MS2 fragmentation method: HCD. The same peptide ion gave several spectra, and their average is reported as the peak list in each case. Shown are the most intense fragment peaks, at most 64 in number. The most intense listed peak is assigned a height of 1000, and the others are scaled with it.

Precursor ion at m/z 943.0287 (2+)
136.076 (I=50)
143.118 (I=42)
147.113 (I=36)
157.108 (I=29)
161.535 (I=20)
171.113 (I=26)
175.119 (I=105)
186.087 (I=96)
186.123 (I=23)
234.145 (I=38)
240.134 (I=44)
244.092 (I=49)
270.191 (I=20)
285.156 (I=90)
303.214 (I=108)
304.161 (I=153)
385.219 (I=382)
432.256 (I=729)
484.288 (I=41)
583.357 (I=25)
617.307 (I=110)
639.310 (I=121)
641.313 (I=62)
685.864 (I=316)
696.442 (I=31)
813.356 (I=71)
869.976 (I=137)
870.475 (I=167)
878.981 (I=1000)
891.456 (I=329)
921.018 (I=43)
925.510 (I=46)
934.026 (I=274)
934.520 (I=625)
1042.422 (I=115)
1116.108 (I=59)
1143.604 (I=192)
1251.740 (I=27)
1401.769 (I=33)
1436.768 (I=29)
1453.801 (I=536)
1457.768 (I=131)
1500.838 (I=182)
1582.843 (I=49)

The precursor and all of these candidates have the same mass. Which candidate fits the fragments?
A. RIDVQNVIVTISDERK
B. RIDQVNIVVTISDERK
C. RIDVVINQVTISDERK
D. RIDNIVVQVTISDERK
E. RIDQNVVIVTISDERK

C
Count of matched b and y ions: 12 for A, 10 for B, 14 for C, 10 for D and 10 for E.

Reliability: high
Labelled peaks: y1 (147.113) | y2 (303.214) | y3 (432.256) | y12 (1401.769) | y13 (1500.838) | b2 (270.191) | b3 (385.219) | b4 (484.288) | b5 (583.357) | b6 (696.442) | b11 (1251.740) | b13 (1453.801) | b14 (1582.843) | b15 2+ (869.976) | b13-NH3 (1436.768) | parent-H2O 2+ (934.026) | parent-NH3 2+ (934.520) | b15 2+ isotope (870.475)